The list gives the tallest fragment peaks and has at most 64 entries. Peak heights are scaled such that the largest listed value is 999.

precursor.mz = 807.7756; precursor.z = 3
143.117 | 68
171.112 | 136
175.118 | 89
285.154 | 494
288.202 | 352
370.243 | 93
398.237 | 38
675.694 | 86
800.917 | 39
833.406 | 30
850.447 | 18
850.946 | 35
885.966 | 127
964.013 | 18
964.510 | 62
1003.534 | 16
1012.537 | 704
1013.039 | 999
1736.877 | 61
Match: GLNLPGVAVSVPALSEKDRDDLR (prob. 90%)
Calculated mass: 2420.3023 Da
Explained intensity: 93%
Cleavages seen: 9 of 22
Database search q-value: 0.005
Residues whose order the peaks leave open: G1-L2, G6-V7, S10-D21
Fragment annotation:
175.118: y1
288.202: y2
800.917: y14(2+)
850.447: y15(2+)
885.966: y16(2+)
964.013: y18(2+)
1012.537: y19(2+)
171.112: b2
285.154: b3
398.237: b4
1003.534: y19-H2O(2+)
143.117: a2
370.243: a4
850.946: y15(2+)+i
1013.039: y19(2+)+i

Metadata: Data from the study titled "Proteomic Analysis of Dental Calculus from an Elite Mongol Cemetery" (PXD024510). Recorded for this sample: organism: Homo sapiens; material: dental calculus (archaeological); extract: SP3 protein extraction, trypsin digest. Proteolysis was carried out with trypsin. Recorded on Q Exactive.